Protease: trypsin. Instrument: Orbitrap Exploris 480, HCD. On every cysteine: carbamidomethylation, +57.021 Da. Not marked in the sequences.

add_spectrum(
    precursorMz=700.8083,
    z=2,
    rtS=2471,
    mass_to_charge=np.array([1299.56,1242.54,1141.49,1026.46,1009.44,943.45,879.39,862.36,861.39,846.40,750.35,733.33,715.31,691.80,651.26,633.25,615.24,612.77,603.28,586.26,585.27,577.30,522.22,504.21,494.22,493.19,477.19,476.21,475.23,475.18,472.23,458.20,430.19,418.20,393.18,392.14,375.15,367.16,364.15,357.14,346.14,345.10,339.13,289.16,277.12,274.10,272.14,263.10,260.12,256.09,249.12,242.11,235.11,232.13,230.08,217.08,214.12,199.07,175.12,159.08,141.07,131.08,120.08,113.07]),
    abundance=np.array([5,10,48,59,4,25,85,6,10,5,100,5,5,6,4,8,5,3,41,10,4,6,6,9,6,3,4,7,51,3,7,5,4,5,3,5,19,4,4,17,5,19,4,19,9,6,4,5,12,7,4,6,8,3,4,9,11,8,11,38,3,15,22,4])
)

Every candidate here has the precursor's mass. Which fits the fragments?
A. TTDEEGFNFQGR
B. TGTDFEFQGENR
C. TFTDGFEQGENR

The answer is B.

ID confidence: 99%
Peak identities: {"120.08": "imm. F", "131.08": "a2", "141.07": "b2-H2O", "159.08": "b2", "175.12": "y1", "199.07": "internal-TD-H2O", "217.08": "internal-TD", "232.13": "a3", "235.11": "internal-DF-CO", "242.11": "b3-H2O", "249.12": "internal-FE-CO", "256.09": "internal-GTD-H2O", "260.12": "b3", "263.10": "internal-DF", "272.14": "y2-NH3", "274.10": "internal-GTD", "277.12": "internal-FE", "289.16": "y2", "346.14": "internal-TDF-H2O", "357.14": "b4-H2O", "364.15": "internal-TDF", "367.16": "y6-NH3(2+)", "375.15": "b4", "392.14": "internal-DFE", "418.20": "y3", "458.20": "y4-NH3", "475.23": "y4", "493.19": "internal-TDFE", "494.22": "a5", "504.21": "b5-H2O", "522.22": "b5", "585.27": "y5-H2O", "586.26": "y5-NH3", "603.28": "y5", "612.77": "y10-H2O(2+)", "633.25": "b6-H2O", "651.26": "b6", "691.80": "precursor-H2O(2+)", "733.33": "y6-NH3", "750.35": "y6", "861.39": "y7-H2O", "862.36": "y7-NH3", "879.39": "y7", "1009.44": "y8-NH3", "1026.46": "y8", "1141.49": "y9", "1242.54": "y10", "1299.56": "y11"}
Likely interfering peptide: DGGDIPPGDPTTMK (2+), giving b3 230.08, b4 345.10, y5 577.30, y8 846.40, y9 943.45